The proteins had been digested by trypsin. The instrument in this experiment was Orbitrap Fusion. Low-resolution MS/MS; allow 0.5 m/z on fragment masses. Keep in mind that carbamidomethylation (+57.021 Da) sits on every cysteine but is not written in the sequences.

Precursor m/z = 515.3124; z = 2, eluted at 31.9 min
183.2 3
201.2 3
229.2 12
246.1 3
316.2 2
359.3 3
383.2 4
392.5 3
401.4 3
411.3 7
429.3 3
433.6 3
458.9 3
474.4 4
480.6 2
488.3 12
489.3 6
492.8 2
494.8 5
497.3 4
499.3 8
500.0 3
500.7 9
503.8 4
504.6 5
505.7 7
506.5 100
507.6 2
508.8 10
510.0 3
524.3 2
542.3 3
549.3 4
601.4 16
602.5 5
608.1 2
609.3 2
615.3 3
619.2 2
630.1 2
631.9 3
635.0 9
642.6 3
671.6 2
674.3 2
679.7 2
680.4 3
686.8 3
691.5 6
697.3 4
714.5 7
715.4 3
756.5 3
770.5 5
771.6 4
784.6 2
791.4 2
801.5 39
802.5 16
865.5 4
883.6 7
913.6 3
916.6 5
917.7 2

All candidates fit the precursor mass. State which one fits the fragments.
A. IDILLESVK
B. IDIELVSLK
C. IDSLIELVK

It is C, IDSLIELVK. Count the b and y ions that match: 9 for A, 7 for B and 16 for C.

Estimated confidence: 99%
Assignments: a2 = 201.2, b2 = 229.2, b3 = 316.2, y3 = 359.3, b4-H2O = 411.3, b4 = 429.3, y4 = 488.3, p-H2O++ = 506.5, b5-H2O = 524.3, b5 = 542.3, y5 = 601.4, y5 isotope = 602.5, y6 = 714.5, y6 isotope = 715.4, a7 = 756.5, y7 = 801.5, y7 isotope = 802.5, b8-H2O = 865.5, b8 = 883.6, y8 = 916.6, y8 isotope = 917.7